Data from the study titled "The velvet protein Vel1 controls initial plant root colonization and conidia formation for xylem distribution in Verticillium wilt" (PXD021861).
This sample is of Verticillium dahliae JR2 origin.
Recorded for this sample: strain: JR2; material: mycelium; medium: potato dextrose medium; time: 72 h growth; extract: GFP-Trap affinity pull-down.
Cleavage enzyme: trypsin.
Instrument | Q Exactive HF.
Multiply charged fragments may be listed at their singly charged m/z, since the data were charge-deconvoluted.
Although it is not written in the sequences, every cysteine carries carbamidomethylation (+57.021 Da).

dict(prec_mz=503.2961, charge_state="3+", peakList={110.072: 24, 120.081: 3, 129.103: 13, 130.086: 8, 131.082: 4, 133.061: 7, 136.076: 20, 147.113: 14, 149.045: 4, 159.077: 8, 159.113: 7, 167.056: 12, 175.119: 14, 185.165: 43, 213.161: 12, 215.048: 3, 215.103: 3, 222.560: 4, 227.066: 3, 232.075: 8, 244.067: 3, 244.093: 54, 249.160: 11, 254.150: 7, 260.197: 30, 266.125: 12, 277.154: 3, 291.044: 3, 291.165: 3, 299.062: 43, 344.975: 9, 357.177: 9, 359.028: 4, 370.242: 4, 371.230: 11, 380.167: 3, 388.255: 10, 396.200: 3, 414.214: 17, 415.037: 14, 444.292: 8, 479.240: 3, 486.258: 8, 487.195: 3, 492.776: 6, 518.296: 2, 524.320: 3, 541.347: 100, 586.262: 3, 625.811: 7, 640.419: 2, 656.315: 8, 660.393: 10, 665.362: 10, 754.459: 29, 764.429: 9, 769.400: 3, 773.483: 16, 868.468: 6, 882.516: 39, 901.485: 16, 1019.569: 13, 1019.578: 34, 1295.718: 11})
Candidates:
- VIYIHQNVPGVLR 0.99
Modified residues: none
Formula: C70H114N20O17
Error: -0.4 ppm
Backbone bonds with an ion: 8 of 12
Protein's organism: Verticillium dahliae
Precursor neutral mass: 1506.866 Da
Stretches of unproven order: V1-I2, Y3-I4, G10-L12
Explained peaks: 175.119 is y1; 444.292 is y4; 541.347 is y5; 640.419 is y6; 754.459 is y7; 882.516 is y8; 1019.578 is y9; 1295.718 is y11; 213.161 is b2; 868.468 is b7; 370.242 is y3-NH3; 524.320 is y5-NH3; 185.165 is a2; 249.160 is internal-IY-CO; 254.150 is internal-VPG; 266.125 is internal-HQ; 277.154 is internal-IY; 380.167 is internal-HQN; 414.214 is internal-YIH; 479.240 is internal-HQNV; 110.072 is Imm-H; 136.076 is Imm-Y